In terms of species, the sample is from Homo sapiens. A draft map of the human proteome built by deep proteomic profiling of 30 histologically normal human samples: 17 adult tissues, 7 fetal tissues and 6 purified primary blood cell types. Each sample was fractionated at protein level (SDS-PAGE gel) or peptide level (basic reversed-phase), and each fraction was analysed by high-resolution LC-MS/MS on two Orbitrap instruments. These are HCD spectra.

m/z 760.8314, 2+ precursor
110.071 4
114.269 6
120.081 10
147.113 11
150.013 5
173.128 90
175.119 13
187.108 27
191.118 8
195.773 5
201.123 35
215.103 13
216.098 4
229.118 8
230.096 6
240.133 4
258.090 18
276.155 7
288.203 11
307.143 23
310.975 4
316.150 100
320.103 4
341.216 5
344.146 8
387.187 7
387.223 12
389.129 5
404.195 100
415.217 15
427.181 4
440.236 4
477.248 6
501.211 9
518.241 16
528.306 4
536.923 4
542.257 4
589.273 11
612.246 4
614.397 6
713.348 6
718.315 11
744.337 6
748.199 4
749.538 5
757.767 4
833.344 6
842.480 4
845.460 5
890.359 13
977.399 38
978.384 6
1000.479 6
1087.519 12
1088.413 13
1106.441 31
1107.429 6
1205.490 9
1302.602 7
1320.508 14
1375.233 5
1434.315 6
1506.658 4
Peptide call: SLDVESGDEANPC[Carbamidomethyl]K - 99%
Calculated monoisotopic mass: 1519.6461 Da
Matched intensity: 70%
Protein: Interphotoreceptor matrix proteoglycan 2 (IMPG2, Q9BZV3)
Position in protein: 1002-1015
Taxon: Homo sapiens
Residues whose order the peaks leave open: S1-L2
Labelled peaks:
ion	m/z
y1	147.113
a2	173.128
internal DV-28	187.108
b2	201.123
internal DV	215.103
internal LD	229.118
internal PC[Carbamidomethyl]-28	230.096
internal PC[Carbamidomethyl]	258.090
y2	307.143
b3	316.150
internal DVE	344.146
a4	387.223
internal ESGD	389.129
y3	404.195
b4	415.217
y4-17	501.211
y4	518.241
y5	589.273
y6	718.315
y7	833.344
y8	890.359
y9	977.399
y10	1106.441